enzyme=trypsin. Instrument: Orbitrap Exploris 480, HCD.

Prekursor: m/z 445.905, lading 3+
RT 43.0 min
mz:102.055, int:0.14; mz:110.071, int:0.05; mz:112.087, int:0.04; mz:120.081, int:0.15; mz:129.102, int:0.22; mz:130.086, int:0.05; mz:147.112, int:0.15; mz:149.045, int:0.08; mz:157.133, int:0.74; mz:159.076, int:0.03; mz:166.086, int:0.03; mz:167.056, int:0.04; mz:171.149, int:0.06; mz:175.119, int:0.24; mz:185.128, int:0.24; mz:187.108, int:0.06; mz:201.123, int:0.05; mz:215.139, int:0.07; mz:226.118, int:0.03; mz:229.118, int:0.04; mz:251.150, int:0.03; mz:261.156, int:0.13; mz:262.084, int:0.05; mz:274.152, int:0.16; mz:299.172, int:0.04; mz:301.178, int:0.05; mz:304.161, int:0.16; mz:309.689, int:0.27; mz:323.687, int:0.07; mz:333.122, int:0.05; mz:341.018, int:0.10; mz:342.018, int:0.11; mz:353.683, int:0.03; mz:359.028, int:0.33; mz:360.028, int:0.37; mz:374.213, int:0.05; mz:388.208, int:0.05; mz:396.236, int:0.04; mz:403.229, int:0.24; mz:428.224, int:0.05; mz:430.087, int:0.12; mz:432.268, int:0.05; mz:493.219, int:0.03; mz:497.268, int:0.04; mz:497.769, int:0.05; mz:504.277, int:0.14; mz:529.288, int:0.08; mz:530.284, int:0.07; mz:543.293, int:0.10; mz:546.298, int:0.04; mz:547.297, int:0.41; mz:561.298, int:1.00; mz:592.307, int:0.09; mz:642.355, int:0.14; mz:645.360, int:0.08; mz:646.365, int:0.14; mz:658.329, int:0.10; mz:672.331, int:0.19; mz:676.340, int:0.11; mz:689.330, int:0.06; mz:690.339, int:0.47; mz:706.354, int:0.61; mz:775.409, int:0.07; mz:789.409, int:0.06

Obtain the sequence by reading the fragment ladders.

The precursor at m/z 445.905 with charge 3+ has a neutral mass of 1334.693 Da.

The y-ion series, read from the C-terminus, with a start of 19.018 (water plus a proton):
y1 175.119: +156.101 = R
y2 304.161: +129.042 = E
y3 403.229: +99.068 = V
y4 504.277: +101.048 = T
y5 561.298: +57.021 = G
y6 690.339: +129.041 = E
y7 789.409: +99.070 = V
What is left from the last y ion to MH+: 546.29 = an unread stretch

b ladder (N-terminus first), start = proton (1.007):
b 432.268: +431.261 = an unread stretch
b 547.297: +115.029 = D
b 646.365: +99.068 = V
b 775.409: +129.044 = E

So far the sequence reads [431.261]DVEGTVER, with masses in place of the unread parts.

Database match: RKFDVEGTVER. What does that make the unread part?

- RKF: calculated 431.264, observed 431.261
Total: 1334.694 Da calculated, 1334.693 Da from the precursor.

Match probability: 0.99
Explained peaks: 102.055 = immonium E, 112.087 = immonium R-NH3, 120.081 = immonium F, 159.076 = internal GT, 175.119 = y1, 201.123 = internal TV, 229.118 = internal VE, 274.152 = b4++, 304.161 = y2, 323.687 = b5++, 388.208 = b6++, 403.229 = y3, 432.268 = b3, 504.277 = y4, 529.288 = b4-H2O, 543.293 = y5-H2O, 547.297 = b4, 561.298 = y5, 646.365 = b5, 672.331 = y6-H2O, 690.339 = y6, 775.409 = b6, 789.409 = y7